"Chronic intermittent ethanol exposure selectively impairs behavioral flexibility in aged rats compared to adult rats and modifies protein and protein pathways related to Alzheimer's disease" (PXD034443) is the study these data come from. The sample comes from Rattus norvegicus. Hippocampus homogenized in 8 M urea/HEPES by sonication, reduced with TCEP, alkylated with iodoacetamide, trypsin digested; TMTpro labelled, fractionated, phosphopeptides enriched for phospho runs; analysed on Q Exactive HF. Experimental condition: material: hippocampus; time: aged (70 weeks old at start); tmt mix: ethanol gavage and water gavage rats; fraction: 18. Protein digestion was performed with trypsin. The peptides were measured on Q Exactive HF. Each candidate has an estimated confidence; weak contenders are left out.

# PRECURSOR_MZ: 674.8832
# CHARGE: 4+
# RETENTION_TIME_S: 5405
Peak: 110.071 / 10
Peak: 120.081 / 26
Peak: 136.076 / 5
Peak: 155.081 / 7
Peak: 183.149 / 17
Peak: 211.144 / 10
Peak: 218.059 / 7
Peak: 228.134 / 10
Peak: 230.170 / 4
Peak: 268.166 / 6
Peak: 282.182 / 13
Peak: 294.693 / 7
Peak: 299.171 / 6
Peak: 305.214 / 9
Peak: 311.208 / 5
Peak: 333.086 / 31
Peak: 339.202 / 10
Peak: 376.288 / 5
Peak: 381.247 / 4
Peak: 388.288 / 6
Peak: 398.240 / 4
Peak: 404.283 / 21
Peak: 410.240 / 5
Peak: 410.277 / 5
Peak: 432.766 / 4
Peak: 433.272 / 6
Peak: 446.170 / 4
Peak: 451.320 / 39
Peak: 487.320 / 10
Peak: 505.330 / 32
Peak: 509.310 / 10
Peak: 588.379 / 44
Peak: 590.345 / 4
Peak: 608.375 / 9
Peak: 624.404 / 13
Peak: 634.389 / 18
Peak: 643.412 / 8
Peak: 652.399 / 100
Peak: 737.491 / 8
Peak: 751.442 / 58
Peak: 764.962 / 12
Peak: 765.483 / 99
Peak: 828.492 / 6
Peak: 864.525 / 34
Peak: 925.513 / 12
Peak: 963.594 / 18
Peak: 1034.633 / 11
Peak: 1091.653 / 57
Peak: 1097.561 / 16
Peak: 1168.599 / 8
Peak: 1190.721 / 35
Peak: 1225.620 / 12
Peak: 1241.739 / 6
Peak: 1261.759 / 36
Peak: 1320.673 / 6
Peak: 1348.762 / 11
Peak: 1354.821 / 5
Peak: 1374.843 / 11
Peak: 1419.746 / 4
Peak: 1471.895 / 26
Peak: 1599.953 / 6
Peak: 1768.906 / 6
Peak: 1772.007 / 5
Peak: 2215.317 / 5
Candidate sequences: {"[TMTpro]-VTFLC[Carbamidomethyl]GDAGPLAVGAVIYHK[TMTpro]": "99%"}
Modifications: a TMTpro tag on the N-terminus, carbamidomethylation on C5 and a TMTpro tag on K20
Molecular formula: C112[13C]14H200N26[15N]4O32S
Matched intensity: 91%
Bond coverage: 18 of 19
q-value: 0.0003
Measured neutral mass: 2695.504 Da
Matched peaks: y1 451.320 | y2 588.379 | y2++ 294.693 | y3 751.442 | y4 864.525 | y4++ 432.766 | y5 963.594 | y6 1034.633 | y7 1091.653 | y8 1190.721 | y9 1261.759 | y10 1374.843 | y11 1471.895 | y12++ 764.962 | y13 1599.953 | y15 1772.007 | b1 404.283 | b2 505.330 | b3 652.399 | b4 765.483 | b5 925.513 | b7 1097.561 | b8 1168.599 | b9 1225.620 | y6-NH3++ 509.310 | b2-H2O 487.320 | b3-H2O 634.389 | a1 376.288 | a3 624.404 | a4 737.491 | precursor++ 1348.762 | internal GP 155.081 | internal PL-CO 183.149 | internal PL 211.144 | internal C[Carbamidomethyl]G 218.059 | internal AVG 228.134 | internal GPL 268.166 | internal PLA 282.182 | internal AVGA 299.171 | internal C[Carbamidomethyl]GD 333.086 | internal AGPL 339.202 | internal PLAV 381.247 | internal LC[Carbamidomethyl]GD 446.170 | immonium H 110.071 | immonium F 120.081 | immonium Y 136.076 | tag ion 305.214